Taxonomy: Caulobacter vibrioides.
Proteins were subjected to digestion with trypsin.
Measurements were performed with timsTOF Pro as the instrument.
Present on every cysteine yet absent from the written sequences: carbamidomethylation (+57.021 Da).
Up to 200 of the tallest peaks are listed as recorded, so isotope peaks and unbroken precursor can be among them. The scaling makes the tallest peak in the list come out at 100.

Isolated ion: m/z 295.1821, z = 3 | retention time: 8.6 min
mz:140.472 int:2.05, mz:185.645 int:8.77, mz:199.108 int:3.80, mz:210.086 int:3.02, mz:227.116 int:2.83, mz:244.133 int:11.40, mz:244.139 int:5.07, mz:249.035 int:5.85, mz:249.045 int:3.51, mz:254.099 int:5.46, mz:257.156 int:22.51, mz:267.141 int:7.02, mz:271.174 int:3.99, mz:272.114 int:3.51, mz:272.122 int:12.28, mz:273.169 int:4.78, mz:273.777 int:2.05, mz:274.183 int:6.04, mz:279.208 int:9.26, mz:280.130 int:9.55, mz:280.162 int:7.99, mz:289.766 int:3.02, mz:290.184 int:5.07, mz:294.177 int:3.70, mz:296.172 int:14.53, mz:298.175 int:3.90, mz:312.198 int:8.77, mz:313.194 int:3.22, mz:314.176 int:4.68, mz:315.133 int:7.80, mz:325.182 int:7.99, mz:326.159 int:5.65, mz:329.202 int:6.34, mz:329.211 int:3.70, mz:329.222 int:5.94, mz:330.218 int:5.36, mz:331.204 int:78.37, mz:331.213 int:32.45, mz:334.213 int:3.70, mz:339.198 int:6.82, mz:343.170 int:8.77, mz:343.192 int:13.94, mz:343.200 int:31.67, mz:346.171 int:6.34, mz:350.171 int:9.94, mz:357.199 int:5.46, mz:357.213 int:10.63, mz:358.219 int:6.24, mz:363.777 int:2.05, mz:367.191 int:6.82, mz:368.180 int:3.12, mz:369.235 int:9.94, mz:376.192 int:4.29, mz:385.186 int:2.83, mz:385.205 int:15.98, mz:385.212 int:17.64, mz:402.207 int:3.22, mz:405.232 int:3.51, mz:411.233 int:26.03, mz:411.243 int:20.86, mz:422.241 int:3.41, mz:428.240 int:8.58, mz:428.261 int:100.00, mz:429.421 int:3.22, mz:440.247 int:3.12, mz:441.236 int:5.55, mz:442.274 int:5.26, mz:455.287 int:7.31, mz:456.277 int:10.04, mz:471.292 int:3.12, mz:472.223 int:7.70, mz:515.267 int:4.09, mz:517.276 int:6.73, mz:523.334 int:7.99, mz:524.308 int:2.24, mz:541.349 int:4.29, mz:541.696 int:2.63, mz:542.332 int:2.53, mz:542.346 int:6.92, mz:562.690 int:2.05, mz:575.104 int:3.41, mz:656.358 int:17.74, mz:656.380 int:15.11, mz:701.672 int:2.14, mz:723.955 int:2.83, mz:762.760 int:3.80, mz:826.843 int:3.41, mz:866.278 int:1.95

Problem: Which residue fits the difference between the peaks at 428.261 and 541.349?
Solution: The gap amounts to 113.088; the matching residue is leucine or isoleucine (L/I) at residue mass 113.084.

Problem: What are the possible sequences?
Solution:
1) VKDLPGVR - very strong

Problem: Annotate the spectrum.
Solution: 257.156: y2-NH3; 271.174: y5^2; 274.183: y2; 314.176: y3-NH3; 325.182: b3-H2O; 331.213: y3; 343.200: b3; 357.213: KDL internal; 411.233: y4-NH3; 428.261: y4; 442.274: p^2; 456.277: b4; 541.349: y5; 656.380: y6

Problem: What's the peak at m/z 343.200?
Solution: m/z 343.200 is b3: the first 3 residues (VKD), charge 1+.

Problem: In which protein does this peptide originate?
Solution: Small ribosomal subunit protein uS12 (rpsL, Q9A3K2), residues 87 to 94.